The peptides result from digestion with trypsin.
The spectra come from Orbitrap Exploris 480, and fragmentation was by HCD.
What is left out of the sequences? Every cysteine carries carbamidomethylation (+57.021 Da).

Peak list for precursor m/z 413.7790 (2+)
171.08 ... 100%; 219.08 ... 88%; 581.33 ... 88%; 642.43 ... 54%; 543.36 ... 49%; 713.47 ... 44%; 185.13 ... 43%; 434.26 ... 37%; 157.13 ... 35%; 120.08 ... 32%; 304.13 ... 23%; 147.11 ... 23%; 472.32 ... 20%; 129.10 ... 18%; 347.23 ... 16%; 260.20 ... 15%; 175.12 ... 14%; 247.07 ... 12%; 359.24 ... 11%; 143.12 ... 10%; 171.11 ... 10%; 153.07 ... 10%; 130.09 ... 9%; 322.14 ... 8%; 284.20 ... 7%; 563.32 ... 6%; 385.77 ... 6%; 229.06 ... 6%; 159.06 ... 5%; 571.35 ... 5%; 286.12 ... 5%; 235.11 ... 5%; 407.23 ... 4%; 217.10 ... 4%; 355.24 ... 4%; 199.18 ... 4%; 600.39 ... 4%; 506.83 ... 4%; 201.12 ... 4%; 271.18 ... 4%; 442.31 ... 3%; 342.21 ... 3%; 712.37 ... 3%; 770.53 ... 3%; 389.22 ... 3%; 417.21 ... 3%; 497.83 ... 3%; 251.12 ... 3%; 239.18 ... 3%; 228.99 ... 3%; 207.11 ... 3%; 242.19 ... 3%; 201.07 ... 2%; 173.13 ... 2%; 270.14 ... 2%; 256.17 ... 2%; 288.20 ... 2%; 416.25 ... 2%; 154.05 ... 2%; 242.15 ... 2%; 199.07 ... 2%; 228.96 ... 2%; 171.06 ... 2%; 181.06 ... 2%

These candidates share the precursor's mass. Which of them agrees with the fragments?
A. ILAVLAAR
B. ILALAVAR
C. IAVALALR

Option C: IAVALALR. Matching b and y ions: 3 for A, 3 for B and 10 for C.

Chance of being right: 0.99
Ions assigned: a2 at 157.13 | y1 at 175.12 | b2 at 185.13 | internal-AVA at 242.15 | internal-ALA at 256.17 | y2-NH3 at 271.18 | b3 at 284.20 | y2 at 288.20 | y3-NH3 at 342.21 | b4 at 355.24 | y3 at 359.24 | y4 at 472.32 | y5 at 543.36 | y6 at 642.43 | y7 at 713.47